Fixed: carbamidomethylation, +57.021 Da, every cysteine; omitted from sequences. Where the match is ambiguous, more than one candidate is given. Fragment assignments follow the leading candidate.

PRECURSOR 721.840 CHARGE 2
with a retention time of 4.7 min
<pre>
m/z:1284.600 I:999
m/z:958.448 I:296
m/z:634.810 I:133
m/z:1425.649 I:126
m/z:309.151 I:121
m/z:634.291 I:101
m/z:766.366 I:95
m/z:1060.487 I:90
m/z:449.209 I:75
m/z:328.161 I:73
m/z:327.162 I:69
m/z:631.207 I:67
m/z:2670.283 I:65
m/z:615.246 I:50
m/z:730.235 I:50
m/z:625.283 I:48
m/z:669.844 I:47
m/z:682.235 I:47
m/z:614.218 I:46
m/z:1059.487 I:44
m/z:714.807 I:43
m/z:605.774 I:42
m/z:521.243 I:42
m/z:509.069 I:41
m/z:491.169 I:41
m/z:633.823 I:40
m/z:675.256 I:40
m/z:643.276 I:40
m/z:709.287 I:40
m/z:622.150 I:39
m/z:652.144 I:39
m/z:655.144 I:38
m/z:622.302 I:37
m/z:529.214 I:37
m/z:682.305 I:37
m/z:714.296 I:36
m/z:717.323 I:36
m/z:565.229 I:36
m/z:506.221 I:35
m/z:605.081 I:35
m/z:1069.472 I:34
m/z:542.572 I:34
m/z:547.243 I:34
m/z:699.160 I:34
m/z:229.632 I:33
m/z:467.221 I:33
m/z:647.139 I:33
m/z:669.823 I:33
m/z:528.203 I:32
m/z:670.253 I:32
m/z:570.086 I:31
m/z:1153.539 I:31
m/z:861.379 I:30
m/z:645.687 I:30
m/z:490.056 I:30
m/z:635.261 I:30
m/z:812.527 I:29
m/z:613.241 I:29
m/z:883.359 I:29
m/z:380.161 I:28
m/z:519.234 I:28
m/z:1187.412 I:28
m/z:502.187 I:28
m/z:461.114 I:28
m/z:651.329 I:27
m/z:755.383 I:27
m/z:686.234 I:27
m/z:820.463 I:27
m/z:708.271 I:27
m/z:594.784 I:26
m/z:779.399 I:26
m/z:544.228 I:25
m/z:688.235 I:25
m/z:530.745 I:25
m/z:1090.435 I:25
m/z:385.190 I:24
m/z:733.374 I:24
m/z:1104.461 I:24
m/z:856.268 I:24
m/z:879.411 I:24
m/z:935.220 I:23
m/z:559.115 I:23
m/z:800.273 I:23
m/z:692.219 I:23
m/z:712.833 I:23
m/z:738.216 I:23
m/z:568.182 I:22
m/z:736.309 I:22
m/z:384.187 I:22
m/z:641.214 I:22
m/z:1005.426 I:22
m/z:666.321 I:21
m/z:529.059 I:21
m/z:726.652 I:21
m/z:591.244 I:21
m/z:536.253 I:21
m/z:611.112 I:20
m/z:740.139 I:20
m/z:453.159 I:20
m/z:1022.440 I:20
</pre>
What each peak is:
519.234,y4
861.379,y7 +NID
958.448,y8 +P
1059.487,y9 +T
1284.600,y11 +PQ
384.187,b4
521.243,y9-H2O++
634.291,y11-NH3++
467.221,b5-H2O
712.833,p-H2O++
327.162,int(PQT)
Sequence: ASPQTPNIDENEK (confidence 0.90)
Formula: C59H95N17O25; Theoretical neutral mass: 1441.6685 Da; Explained intensity: 34%; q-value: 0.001; Measured neutral mass: 1441.665 Da; Residues whose order the peaks leave open: A1-S2, P3-Q4, N7-D9, E10-K13

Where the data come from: The specimen is from Mus musculus. Proteins were proteolysed with trypsin. Measurements were performed with timsTOF Pro as the instrument.